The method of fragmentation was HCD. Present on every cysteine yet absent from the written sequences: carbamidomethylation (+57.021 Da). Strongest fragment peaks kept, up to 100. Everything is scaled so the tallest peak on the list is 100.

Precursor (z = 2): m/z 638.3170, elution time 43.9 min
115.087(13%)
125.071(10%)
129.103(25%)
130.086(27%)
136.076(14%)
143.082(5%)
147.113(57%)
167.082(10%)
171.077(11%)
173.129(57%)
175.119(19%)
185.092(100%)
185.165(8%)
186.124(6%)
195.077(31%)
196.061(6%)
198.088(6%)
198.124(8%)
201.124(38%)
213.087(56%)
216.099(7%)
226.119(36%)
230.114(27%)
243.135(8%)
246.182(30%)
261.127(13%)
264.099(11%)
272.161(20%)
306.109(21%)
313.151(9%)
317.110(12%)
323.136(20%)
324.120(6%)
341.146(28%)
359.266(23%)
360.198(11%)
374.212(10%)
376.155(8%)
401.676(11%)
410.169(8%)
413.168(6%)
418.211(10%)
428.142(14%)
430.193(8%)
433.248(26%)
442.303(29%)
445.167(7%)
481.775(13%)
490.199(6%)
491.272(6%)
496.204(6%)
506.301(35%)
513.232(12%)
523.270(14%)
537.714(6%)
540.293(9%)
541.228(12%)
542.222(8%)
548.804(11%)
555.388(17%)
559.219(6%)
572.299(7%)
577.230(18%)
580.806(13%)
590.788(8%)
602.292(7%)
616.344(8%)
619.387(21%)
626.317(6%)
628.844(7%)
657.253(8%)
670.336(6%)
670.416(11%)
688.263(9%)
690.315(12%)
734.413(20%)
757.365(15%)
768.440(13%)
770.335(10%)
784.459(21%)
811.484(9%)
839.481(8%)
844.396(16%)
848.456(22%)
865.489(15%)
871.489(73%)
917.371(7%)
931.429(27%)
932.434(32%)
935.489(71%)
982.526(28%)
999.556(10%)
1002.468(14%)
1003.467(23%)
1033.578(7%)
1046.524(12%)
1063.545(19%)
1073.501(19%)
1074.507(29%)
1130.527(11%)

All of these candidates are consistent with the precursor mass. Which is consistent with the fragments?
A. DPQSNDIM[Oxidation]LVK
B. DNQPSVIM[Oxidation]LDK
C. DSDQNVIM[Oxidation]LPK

Choose A, DPQSNDIM[Oxidation]LVK. The b and y ion matches total 16 for A, 4 for B and 2 for C.

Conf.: secure, 99%
What each peak is: a2 = 185.092, y8-CH4SO = 871.489, y8 = 935.489, y1 = 147.113, b2 = 213.087, y4 = 506.301, b2-H2O = 195.077, y2 = 246.182, y4-CH4SO = 442.303, b3 = 341.146, y1-NH3 = 130.086, y1-H2O = 129.103, y3 = 359.266, y7 = 848.456, y7-CH4SO = 784.459, y5 = 619.387, b3-H2O = 323.136, y6 = 734.413, y9 = 1063.545, y5-CH4SO = 555.388, y9-H2O++ = 523.270, y10++ = 580.806, y9-NH3 = 1046.524, internal-SND = 317.110, internal-M[Oxidation]LV = 360.198, y10-CH4SO++ = 548.804, y6-CH4SO = 670.416, b7 = 770.335, y9-CH4SO = 999.556, internal-IM[Oxidation]L = 374.212, a3 = 313.151, b5 = 542.222, internal-DIM[Oxidation] = 376.155, b4-H2O = 410.169, b6 = 657.253, internal-SNDI = 430.193, b8 = 917.371, internal-QSND = 445.167, b3-NH3 = 324.120, internal-NDIM[Oxidation] = 490.199